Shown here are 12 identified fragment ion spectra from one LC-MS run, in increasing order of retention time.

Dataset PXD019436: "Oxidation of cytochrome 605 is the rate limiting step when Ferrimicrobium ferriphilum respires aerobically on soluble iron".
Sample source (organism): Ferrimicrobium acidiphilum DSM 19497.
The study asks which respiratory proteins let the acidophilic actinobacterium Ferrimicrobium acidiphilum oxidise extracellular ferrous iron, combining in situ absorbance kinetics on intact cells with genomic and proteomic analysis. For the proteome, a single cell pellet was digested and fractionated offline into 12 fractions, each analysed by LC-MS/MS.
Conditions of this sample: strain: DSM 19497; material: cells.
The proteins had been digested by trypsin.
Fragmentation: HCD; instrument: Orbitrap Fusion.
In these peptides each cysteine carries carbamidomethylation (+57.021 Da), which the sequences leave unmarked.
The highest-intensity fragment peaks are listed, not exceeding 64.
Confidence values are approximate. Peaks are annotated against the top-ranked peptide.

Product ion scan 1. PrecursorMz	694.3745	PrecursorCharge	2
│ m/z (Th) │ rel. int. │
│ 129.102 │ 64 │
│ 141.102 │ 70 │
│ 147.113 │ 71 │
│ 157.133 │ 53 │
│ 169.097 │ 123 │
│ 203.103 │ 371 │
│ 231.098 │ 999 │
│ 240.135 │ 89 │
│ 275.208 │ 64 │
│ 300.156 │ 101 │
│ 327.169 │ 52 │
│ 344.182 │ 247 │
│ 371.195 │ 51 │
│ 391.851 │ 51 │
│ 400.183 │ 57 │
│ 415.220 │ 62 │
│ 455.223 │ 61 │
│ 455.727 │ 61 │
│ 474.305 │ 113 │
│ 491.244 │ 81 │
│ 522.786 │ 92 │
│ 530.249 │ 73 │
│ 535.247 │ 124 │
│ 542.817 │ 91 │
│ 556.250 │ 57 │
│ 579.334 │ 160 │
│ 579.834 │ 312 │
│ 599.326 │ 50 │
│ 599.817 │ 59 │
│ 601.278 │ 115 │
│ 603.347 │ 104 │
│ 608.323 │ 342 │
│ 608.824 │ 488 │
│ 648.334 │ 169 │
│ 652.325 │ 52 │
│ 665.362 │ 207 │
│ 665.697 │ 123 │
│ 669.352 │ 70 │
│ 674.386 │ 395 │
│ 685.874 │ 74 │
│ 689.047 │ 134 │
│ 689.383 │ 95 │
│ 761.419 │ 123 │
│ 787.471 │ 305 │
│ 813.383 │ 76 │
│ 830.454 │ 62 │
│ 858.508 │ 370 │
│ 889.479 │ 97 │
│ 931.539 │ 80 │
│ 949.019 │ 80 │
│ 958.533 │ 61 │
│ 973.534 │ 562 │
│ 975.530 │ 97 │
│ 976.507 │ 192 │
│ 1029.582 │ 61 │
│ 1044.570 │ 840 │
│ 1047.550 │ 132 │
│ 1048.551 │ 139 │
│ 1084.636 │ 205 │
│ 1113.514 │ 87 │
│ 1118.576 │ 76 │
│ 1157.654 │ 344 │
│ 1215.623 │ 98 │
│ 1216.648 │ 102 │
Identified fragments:
- 147.113: y1 +K
- 275.208: y2 +K
- 474.305: y4 +QA
- 603.347: y5 +E
- 674.386: y6 +A
- 787.471: y7 +I
- 858.508: y8 +A
- 973.534: y9 +D
- 1044.570: y10 +A
- 522.786: y10++
- 1157.654: y11 +I
- 579.334: y11++
- 231.098: b2 +TE
- 344.182: b3 +I
- 415.220: b4 +A
- 530.249: b5 +D
- 601.278: b6 +A
- 129.102: y1-H2O
- 203.103: a2
- 300.156: int. IAD
- 371.195: int. IADA
- 400.183: int. AEQA
Ranking:
1. TEIADAIAEQAKK	0.99
Monoisotopic mass: 1386.7355 Da | Share of listed intensity explained: 53% | Bond coverage: 10 of 12 | Observed mass: 1386.734 Da

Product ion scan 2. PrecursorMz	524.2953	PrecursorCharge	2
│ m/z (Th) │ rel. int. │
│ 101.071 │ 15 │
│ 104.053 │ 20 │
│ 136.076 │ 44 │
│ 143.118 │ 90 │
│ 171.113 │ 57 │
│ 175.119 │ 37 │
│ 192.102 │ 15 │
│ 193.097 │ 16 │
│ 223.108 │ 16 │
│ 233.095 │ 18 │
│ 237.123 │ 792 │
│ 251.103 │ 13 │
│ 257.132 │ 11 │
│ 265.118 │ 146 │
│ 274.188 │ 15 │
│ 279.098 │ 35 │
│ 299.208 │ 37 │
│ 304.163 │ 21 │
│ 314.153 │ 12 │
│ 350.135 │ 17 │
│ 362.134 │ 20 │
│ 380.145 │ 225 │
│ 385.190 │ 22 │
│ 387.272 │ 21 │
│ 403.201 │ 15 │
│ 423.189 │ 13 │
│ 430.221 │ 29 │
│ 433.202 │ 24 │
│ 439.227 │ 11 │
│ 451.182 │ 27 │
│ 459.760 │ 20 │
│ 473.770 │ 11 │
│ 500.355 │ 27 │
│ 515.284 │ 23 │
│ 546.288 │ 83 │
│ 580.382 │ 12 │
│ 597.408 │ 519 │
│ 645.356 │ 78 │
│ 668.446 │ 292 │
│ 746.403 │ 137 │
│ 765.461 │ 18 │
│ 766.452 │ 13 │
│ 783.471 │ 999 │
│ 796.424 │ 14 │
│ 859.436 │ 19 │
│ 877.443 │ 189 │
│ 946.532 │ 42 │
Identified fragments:
- 175.119: y1 +R
- 274.188: y2 +V
- 387.272: y3 +I
- 500.355: y4 +I
- 597.408: y5 +P
- 299.208: y5++
- 668.446: y6 +A
- 783.471: y7 +D
- 946.532: y8 +Y
- 473.770: y8++
- 265.118: b2 +TY
- 380.145: b3 +D
- 451.182: b4 +A
- 580.382: y5-NH3
- 765.461: y7-H2O
- 766.452: y7-NH3
- 362.134: b3-H2O
- 237.123: a2
- 423.189: a4
- 251.103: int. YD-CO
- 279.098: int. YD
- 350.135: int. YDA
- 136.076: immonium Y
Ranking:
1. TYDAPIIVR	0.99
Monoisotopic mass: 1046.5760 Da | Share of listed intensity explained: 78% | Bond coverage: 8 of 8 | Observed mass: 1046.576 Da
Likely interfering peptide: AVMTVLEER/2 at m/z 524.28, with b2 171.113, y2 304.163, b4 403.201, y3 433.202, y4 546.288, y5 645.356, y6 746.403, y7 877.443

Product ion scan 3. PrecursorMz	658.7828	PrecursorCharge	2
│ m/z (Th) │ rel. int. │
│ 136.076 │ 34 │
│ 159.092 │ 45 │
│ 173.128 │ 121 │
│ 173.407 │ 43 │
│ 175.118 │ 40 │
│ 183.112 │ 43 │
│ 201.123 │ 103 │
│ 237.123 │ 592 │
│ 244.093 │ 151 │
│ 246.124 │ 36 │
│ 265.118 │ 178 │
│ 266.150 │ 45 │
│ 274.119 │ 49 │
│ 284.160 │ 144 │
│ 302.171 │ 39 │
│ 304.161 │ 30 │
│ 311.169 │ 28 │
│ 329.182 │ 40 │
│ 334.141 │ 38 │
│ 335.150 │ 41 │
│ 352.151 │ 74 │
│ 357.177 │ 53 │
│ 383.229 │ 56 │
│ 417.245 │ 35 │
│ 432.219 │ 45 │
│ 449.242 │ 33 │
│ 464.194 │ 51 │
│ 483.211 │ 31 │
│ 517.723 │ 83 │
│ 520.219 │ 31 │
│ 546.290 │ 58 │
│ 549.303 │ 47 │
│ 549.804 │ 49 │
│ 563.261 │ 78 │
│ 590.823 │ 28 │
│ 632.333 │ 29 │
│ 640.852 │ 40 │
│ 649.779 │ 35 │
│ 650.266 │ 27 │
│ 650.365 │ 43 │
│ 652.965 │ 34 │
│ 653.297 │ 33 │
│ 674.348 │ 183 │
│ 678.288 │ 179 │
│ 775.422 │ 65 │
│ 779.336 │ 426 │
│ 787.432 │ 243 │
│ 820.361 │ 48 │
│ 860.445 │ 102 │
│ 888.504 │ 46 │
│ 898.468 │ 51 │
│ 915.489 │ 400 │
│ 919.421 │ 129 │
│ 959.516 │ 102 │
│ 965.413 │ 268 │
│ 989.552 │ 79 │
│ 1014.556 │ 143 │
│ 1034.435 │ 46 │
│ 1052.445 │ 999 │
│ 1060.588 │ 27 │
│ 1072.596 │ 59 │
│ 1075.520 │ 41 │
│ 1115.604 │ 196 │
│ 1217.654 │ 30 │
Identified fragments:
- 175.118: y1 +R
- 335.150: y2 +C
- 464.194: y3 +E
- 563.261: y4 +V
- 678.288: y5 +D
- 779.336: y6 +T
- 965.413: y7 +W
- 483.211: y7++
- 1052.445: y8 +S
- 265.118: b2 +TY
- 352.151: b3 +S
- 1034.435: y8-H2O
- 517.723: y8-H2O++
- 334.141: b3-H2O
- 520.219: b4-H2O
- 237.123: a2
- 649.779: parent-H2O++
- 650.266: parent-NH3++
- 246.124: int. SW-CO
- 274.119: int. SW
- 136.076: immonium Y
- 159.092: immonium W
Ranking:
1. TYSWTDVECR	0.99
Monoisotopic mass: 1315.5503 Da | Share of listed intensity explained: 51% | Bond coverage: 8 of 9 | Observed mass: 1315.551 Da

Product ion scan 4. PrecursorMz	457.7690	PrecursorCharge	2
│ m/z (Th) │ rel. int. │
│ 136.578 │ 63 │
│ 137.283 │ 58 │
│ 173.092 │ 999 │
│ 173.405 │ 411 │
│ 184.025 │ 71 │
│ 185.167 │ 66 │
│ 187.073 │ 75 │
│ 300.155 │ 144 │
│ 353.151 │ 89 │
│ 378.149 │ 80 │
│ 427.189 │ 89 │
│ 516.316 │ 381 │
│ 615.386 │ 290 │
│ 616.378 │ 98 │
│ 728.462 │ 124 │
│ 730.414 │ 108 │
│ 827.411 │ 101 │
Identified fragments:
- 516.316: y4
- 615.386: y5 +V
- 728.462: y6 +L
- 187.073: b2 +AD
- 300.155: b3 +L
Ranking:
1. ADLVEVLR	0.90
Monoisotopic mass: 913.5233 Da | Share of listed intensity explained: 31% | Bond coverage: 3 of 7 | Observed mass: 913.523 Da

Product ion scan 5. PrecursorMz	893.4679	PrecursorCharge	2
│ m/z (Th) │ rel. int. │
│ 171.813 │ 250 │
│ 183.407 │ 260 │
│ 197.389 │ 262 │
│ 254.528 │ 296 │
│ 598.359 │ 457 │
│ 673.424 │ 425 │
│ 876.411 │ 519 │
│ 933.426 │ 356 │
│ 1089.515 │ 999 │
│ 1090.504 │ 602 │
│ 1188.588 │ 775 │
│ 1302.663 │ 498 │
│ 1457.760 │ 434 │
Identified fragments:
- 876.411: y8
- 933.426: y9 +G
- 1089.515: y11 +GV
- 1188.588: y12 +V
- 1457.760: y15 +GVL
- 598.359: b7
Ranking:
1. TGAVGVLVGVGPGNACTTR	0.90
Monoisotopic mass: 1784.9203 Da | Share of listed intensity explained: 58% | Bond coverage: 5 of 18 | Observed mass: 1784.921 Da

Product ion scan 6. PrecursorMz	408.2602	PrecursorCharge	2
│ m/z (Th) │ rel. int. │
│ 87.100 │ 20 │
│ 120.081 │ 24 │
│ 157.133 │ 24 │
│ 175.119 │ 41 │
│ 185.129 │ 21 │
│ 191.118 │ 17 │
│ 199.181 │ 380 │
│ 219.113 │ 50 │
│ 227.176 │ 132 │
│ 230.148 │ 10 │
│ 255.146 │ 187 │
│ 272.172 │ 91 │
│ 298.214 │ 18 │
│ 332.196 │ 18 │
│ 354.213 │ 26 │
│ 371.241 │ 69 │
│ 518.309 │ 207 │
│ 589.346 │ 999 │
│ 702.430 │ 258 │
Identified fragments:
- 175.119: y1 +R
- 272.172: y2 +P
- 371.241: y3 +V
- 518.309: y4 +F
- 589.346: y5 +A
- 702.430: y6 +L
- 227.176: b2 +IL
- 298.214: b3 +A
- 255.146: y2-NH3
- 354.213: y3-NH3
- 199.181: a2
- 157.133: int. LA-CO
- 185.129: int. LA
- 191.118: int. AF-CO
- 219.113: int. AF
- 332.196: int. LAF
- 120.081: immonium F
Ranking:
1. ILAFVPR	0.99
Monoisotopic mass: 814.5065 Da | Share of listed intensity explained: 99% | Bond coverage: 6 of 6 | Observed mass: 814.506 Da

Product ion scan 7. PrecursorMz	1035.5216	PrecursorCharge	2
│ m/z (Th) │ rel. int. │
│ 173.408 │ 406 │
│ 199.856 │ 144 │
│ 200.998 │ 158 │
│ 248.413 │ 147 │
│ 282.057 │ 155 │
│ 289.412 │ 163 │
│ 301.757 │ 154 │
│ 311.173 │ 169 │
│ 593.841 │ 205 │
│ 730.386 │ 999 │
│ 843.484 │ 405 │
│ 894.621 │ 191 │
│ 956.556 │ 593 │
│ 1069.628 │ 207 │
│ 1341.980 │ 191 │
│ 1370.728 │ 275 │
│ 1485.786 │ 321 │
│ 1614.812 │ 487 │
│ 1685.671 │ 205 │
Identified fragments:
- 730.386: y8
- 843.484: y9 +I
- 956.556: y10 +L
- 1069.628: y11 +I
- 1370.728: y14 +DGE
- 1614.812: y16 +ED
Ranking:
1. VEGAVEDDGEILIGGGEGVVR	0.90
Monoisotopic mass: 2069.0277 Da | Share of listed intensity explained: 53% | Bond coverage: 6 of 20 | Observed mass: 2069.029 Da

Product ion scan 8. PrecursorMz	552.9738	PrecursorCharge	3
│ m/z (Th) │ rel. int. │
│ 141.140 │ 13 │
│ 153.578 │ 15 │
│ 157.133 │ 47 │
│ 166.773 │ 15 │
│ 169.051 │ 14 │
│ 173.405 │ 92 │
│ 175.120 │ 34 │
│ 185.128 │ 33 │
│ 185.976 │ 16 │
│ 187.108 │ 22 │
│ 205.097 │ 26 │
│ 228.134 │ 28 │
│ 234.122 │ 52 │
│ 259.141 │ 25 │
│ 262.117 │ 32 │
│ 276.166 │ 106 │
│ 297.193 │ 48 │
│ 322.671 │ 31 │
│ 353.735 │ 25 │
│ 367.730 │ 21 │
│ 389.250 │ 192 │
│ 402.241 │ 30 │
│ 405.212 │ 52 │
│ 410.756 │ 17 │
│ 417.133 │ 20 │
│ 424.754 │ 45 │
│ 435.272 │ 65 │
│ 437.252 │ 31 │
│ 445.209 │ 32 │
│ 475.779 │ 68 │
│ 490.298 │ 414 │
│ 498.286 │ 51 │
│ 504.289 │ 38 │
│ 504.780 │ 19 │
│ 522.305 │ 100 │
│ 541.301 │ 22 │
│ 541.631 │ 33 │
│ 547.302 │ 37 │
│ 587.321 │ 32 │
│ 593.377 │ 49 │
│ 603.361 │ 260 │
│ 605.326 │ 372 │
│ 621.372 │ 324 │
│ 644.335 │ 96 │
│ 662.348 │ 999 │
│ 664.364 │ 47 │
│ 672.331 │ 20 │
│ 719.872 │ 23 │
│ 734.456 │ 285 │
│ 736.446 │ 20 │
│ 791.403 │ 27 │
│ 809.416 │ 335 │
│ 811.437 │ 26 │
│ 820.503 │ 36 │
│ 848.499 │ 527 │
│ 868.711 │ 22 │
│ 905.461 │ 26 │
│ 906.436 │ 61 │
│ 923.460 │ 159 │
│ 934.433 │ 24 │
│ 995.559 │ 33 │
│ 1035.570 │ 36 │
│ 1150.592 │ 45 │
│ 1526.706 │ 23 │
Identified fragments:
- 175.120: y1 +R
- 276.166: y2 +T
- 389.250: y3 +I
- 490.298: y4 +T
- 605.326: y5 +D
- 662.348: y6 +G
- 809.416: y7 +F
- 405.212: y7++
- 923.460: y8 +N
- 185.128: b2 +AL
- 435.272: b4 +IH
- 522.305: b5 +S
- 621.372: b6 +V
- 734.456: b7 +I
- 367.730: b7++
- 848.499: b8 +N
- 424.754: b8++
- 995.559: b9 +F
- 498.286: b9++
- 259.141: y2-NH3
- 587.321: y5-H2O
- 644.335: y6-H2O
- 322.671: y6-H2O++
- 791.403: y7-H2O
- 906.436: y8-NH3
- 504.289: b5-H2O
- 603.361: b6-H2O
- 1035.570: b10-NH3
- 1150.592: b11-NH3
- 157.133: a2
- 593.377: a6
- 820.503: a8
- 547.302: parent-NH3+++
- 187.108: int. SV
- 205.097: int. FG
- 228.134: int. IN
- 234.122: int. NF-CO
- 262.117: int. NF
- 437.252: int. IHSV
Ranking:
1. ALIHSVINFGDTITR	0.99
Monoisotopic mass: 1655.8995 Da | Share of listed intensity explained: 88% | Bond coverage: 12 of 14 | Observed mass: 1655.900 Da

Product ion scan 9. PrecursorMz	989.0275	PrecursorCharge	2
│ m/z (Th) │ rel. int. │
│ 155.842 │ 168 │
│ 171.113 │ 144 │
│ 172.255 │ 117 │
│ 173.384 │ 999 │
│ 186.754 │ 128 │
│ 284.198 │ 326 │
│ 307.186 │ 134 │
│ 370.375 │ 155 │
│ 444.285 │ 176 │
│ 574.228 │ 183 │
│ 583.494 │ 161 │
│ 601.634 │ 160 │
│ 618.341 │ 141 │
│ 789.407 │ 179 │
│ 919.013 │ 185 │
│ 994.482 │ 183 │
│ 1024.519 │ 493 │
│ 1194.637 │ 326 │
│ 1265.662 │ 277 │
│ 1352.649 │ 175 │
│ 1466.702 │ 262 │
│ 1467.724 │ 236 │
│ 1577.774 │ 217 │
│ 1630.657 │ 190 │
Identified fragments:
- 444.285: y4
- 618.341: y6 +SS
- 1024.519: y10
- 1194.637: y12 +GI
- 1265.662: y13 +A
- 171.113: b2 +VA
- 284.198: b3 +L
- 1577.774: y16-NH3
Ranking:
1. VALVQNSAGIGFAMSSPSLK	0.90
Monoisotopic mass: 1976.0401 Da | Share of listed intensity explained: 37% | Bond coverage: 7 of 19 | Observed mass: 1976.040 Da

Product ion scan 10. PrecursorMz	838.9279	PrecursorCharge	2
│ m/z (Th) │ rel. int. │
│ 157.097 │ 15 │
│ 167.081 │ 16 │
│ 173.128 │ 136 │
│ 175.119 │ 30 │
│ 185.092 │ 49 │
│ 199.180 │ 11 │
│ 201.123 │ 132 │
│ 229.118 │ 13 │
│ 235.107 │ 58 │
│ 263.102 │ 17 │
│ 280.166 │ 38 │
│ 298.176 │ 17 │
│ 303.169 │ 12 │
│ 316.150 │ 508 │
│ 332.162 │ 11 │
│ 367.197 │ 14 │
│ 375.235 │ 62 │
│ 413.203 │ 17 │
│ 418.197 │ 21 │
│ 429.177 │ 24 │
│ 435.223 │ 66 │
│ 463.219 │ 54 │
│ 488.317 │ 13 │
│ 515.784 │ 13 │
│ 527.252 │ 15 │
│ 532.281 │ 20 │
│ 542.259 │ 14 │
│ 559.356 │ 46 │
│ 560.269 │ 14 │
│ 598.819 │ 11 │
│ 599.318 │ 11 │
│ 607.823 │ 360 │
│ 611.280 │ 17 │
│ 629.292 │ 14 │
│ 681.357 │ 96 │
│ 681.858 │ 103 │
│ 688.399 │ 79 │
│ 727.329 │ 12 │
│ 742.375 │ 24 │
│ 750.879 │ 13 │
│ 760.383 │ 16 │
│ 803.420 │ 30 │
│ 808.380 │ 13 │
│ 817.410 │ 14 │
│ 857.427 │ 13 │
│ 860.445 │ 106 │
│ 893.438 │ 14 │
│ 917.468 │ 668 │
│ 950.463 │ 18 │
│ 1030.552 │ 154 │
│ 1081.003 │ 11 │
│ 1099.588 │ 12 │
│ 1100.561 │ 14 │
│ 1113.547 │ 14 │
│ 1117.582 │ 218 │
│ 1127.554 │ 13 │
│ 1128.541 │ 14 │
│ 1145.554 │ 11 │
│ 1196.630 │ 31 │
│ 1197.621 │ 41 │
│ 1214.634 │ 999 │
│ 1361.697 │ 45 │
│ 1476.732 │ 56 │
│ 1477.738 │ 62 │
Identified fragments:
- 175.119: y1 +R
- 375.235: y3 +SL
- 488.317: y4 +I
- 559.356: y5 +A
- 688.399: y6 +E
- 803.420: y7 +D
- 860.445: y8 +G
- 917.468: y9 +G
- 1030.552: y10 +I
- 515.784: y10++
- 1117.582: y11 +S
- 1214.634: y12 +P
- 607.823: y12++
- 1361.697: y13 +F
- 681.357: y13++
- 1476.732: y14 +D
- 201.123: b2 +SL
- 316.150: b3 +D
- 463.219: b4 +F
- 560.269: b5 +P
- 760.383: b7 +SI
- 817.410: b8 +G
- 1100.561: y11-NH3
- 1196.630: y12-H2O
- 1197.621: y12-NH3
- 598.819: y12-H2O++
- 542.259: b5-H2O
- 629.292: b6-H2O
- 742.375: b7-H2O
- 173.128: a2
- 435.223: a4
- 157.097: int. PS-CO
- 167.081: int. PS-H2O
- 185.092: int. PS
- 229.118: int. LD
- 235.107: int. DF-CO
- 263.102: int. DF
- 280.166: int. PSI-H2O
- 298.176: int. PSI
- 332.162: int. FPS
- 599.318: y12-H2O++ iso1
- 681.858: y13++ iso1
- 1477.738: y14 iso1
Ranking:
1. SLDFPSIGGDEAISLR	0.99
Monoisotopic mass: 1675.8417 Da | Share of listed intensity explained: 94% | Bond coverage: 13 of 15 | Observed mass: 1675.841 Da

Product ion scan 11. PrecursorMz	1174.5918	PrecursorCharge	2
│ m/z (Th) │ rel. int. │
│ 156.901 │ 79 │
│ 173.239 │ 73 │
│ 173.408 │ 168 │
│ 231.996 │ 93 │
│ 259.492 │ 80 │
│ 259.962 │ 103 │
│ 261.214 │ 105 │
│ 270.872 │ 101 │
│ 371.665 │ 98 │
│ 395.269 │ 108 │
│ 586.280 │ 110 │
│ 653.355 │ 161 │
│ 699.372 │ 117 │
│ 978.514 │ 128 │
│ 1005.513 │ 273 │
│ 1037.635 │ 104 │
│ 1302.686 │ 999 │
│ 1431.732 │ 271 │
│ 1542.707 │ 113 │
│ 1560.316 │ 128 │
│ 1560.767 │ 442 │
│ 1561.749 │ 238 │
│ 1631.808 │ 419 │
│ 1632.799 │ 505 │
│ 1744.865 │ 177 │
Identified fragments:
- 1005.513: y9
- 1302.686: y12 +PSI
- 1431.732: y13 +E
- 1560.767: y14 +E
- 1631.808: y15 +A
- 699.372: b6-H2O
- 395.269: int. PLLA
- 653.355: int. PLLAEE
- 1632.799: y15 iso1
Ranking:
1. ETYPLLAEEPSINFLGNVEGR	0.90
Monoisotopic mass: 2347.1696 Da | Share of listed intensity explained: 63% | Bond coverage: 5 of 20 | Observed mass: 2347.169 Da

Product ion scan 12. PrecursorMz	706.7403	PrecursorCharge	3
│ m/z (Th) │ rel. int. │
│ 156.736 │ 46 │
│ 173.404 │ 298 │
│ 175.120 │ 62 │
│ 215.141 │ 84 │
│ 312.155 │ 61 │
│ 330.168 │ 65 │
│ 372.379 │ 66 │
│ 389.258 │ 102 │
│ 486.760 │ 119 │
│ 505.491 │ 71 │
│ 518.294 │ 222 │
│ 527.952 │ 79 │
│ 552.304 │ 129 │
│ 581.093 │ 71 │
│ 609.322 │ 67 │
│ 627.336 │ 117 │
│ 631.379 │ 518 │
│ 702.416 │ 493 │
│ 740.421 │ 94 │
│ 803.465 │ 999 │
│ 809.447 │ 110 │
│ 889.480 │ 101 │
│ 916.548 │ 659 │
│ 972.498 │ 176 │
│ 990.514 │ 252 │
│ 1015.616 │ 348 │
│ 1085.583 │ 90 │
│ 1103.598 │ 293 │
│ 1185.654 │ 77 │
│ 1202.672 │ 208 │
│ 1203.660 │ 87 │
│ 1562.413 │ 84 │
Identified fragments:
- 175.120: y1 +R
- 518.294: y4 +EIT
- 631.379: y5 +I
- 702.416: y6 +A
- 803.465: y7 +T
- 916.548: y8 +I
- 1015.616: y9 +V
- 215.141: b2 +LT
- 330.168: b3 +D
- 627.336: b6 +PTV
- 740.421: b7 +I
- 990.514: b9 +SY
- 1103.598: b10 +L
- 1202.672: b11 +V
- 312.155: b3-H2O
- 609.322: b6-H2O
- 809.447: b8-H2O
- 972.498: b9-H2O
- 1085.583: b10-H2O
Ranking:
1. LTDPTVISYLVITAIEITR	0.99
Monoisotopic mass: 2117.1984 Da | Share of listed intensity explained: 79% | Bond coverage: 12 of 18 | Observed mass: 2117.199 Da